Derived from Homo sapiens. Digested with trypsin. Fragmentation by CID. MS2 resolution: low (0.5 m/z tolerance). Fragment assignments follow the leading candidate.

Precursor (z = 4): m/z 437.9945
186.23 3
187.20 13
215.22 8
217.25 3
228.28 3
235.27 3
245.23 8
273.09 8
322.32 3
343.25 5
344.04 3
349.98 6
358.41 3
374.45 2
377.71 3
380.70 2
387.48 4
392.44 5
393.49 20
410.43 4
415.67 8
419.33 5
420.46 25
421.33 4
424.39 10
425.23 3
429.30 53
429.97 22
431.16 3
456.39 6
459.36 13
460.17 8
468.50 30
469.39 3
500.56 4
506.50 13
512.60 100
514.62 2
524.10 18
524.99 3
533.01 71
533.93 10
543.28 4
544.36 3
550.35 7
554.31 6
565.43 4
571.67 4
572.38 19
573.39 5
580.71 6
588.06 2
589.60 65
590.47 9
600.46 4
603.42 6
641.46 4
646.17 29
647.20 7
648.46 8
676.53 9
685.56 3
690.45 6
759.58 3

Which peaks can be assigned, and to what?
565.43 (y5), 533.01 (y9(2+)), 589.60 (y10(2+) +L), 393.49 (y10(3+)), 646.17 (y11(2+) +I), 512.60 (y13(3+) +DE), 215.22 (b2 +TL), 459.36 (b4 +DE), 572.38 (b5 +I), 685.56 (b6 +L), 676.53 (y6-NH3), 524.10 (y9-H2O(2+)), 187.20 (a2), 468.50 (y4 or y8(2+)), 573.39 (b5 13C)

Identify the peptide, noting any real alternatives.
TLDEILENQKPALHK (confidence 99%)

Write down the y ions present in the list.
y5, y9, y10, y11 and y13.